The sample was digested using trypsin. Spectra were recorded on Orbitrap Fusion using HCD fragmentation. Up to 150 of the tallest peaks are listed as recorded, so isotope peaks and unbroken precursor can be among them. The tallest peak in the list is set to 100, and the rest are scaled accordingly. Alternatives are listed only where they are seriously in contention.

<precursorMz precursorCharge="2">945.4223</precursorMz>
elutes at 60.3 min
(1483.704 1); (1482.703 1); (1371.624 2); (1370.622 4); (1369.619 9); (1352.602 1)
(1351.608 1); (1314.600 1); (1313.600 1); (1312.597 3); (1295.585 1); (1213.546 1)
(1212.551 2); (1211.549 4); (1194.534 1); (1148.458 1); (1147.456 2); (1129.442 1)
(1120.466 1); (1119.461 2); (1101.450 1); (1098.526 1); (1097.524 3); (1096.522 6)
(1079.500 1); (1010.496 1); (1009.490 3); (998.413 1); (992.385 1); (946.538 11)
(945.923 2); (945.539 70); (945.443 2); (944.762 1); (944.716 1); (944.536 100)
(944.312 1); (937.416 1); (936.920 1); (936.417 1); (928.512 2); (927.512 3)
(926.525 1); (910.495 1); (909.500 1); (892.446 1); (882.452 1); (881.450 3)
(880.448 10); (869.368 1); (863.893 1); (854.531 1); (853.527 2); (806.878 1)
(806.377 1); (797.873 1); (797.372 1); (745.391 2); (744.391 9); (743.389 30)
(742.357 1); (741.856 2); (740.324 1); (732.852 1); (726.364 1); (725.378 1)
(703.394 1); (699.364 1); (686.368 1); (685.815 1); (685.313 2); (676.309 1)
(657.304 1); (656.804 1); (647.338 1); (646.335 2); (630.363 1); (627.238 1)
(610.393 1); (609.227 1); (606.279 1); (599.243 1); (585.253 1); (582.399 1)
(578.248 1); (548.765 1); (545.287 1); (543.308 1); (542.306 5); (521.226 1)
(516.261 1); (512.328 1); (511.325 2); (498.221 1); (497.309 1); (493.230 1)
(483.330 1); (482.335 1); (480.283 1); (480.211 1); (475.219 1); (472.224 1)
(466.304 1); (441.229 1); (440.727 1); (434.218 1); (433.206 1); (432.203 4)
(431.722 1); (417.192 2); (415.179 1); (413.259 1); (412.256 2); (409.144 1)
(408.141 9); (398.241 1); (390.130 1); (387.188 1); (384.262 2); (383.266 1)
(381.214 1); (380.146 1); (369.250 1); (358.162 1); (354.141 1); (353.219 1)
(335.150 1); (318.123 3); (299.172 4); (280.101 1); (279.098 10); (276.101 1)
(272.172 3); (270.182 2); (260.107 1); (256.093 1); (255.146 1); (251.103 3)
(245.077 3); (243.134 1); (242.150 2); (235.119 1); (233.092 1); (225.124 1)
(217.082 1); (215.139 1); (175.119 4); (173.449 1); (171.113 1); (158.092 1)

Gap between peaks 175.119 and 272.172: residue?
The spacing of 97.053 matches proline (P), whose residue mass is 97.053.

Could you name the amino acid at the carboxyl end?
Arginine (R).

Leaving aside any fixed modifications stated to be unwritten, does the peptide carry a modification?
Yes, record carbamidomethylation on C14.

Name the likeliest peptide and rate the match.
YDELGTDSEHPTLC[Carbamidomethyl]PR, probability 0.99

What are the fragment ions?
743.389 y6; 279.098 b2; 880.448 y7; 1369.619 y12; 408.141 b3; 744.391 y6 isotope; 1096.522 y9; 1370.622 y12 isotope; 175.119 y1; 1211.549 y10; 432.203 y3; 272.172 y2; 1312.597 y11; 881.450 y7 isotope; 251.103 a2; 1097.524 y9 isotope; 245.077 int DE; 1009.490 y8; 685.313 y12(2+); 1147.456 b10; 646.335 y5; 1212.551 y10 isotope; 741.856 y13(2+); 1371.624 y12 2nd isotope; 745.391 y6 2nd isotope; 1119.461 a10; 545.287 y4; 1482.703 y13; 255.146 y2-17; 1351.608 y12-18; 726.364 y6-17; 1313.600 y11 isotope; 409.144 b3 isotope; 380.146 a3; 415.179 y3-17; 358.162 int DEL; 685.815 y12(2+) isotope; 806.377 y14(2+); 1352.602 y12-18 isotope; 548.765 y9(2+); 742.357 y13(2+) isotope; 280.101 b2 isotope; 1010.496 y8 isotope; 882.452 y7 2nd isotope; 725.378 y6-18; 215.139 int TL; 1148.458 b10 isotope; 1483.704 y13 isotope; 797.372 y14-18(2+); 225.124 int EL-18; 676.309 y12-18(2+); 806.878 y14(2+) isotope; 1129.442 b10-18; 1213.546 y10 2nd isotope; 472.224 int PTLC[Carbamidomethyl]; 433.206 y3 isotope; 521.226 b4; 354.141 int SEH; 390.130 b3-18; 797.873 y14-18(2+) isotope; 656.804 y11(2+); 936.417 parent-18(2+); 936.920 parent-18(2+) isotope; 158.092 y1-17; 387.188 int LGTD; 243.134 int EL; 606.279 y10(2+); 1098.526 y9 2nd isotope; 647.338 y5 isotope; 171.113 int LG; 1120.466 a10 isotope; 863.893 y15(2+); 732.852 y13-18(2+); 493.230 a4; 217.082 int TD; 235.119 int HP; 937.416 parent-18(2+) 2nd isotope; 578.248 b5; 657.304 y11(2+) isotope; 1314.600 y11 2nd isotope; 992.385 b9-18; 1079.500 y9-17

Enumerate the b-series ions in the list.
b2, b3, b4, b5 and b10.